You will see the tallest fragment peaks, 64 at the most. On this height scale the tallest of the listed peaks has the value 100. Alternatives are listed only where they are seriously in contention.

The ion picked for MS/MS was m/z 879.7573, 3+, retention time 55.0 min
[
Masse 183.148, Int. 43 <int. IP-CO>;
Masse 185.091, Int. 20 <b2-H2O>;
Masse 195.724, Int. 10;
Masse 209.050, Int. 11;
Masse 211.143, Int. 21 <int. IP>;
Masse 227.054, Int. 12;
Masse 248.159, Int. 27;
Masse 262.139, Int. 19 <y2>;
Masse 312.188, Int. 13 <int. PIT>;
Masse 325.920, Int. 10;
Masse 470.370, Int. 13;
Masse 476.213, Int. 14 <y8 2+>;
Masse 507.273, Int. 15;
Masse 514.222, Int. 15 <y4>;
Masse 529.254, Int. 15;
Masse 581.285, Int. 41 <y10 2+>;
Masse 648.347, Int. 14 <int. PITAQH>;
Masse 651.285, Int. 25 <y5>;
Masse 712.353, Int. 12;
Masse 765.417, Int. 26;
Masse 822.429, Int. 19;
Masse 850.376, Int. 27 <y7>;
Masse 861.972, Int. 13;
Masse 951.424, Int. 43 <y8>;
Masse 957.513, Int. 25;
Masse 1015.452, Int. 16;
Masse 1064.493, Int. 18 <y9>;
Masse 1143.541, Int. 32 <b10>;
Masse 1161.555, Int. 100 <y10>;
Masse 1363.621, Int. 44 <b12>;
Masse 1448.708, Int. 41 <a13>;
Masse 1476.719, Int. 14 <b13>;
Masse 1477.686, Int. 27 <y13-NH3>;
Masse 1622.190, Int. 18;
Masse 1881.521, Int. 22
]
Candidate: TTNPFVRPDDYGIPITAQHHDDK, very likely
Modifications: none
Chemical formula: C116H173N33O38
Monoisotopic mass: 2636.2619 Da
Bonds covered: 9 of 22
From protein: Putative Nitrite oxidoreductase, alpha subunit (NITMOv2_4538, A0A0K2GJY5)
Protein positions: 859-881
Species: Nitrospira moscoviensis
Measured neutral mass: 2636.250 Da
Peptide ends: one end was not made by the enzyme
Order not fixed by the main ion series: T1-D10, Y11-G12, A17-Q18, H20-D21, D22-K23

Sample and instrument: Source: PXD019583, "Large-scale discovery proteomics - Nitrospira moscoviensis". Sample from Nitrospira moscoviensis. The sample: run type: fraction series; strain: M-1; genome: NZ_CP011801.1; material: cells; medium: NOB mineral salts medium with nitrite; setting: membrane bioreactor, steady state; extract: soluble protein fraction, high pH reversed-phase fractionated; fraction: high pH fraction 5. The peptides come from proteins digested with trypsin. What were the spectra measured on? Q Exactive.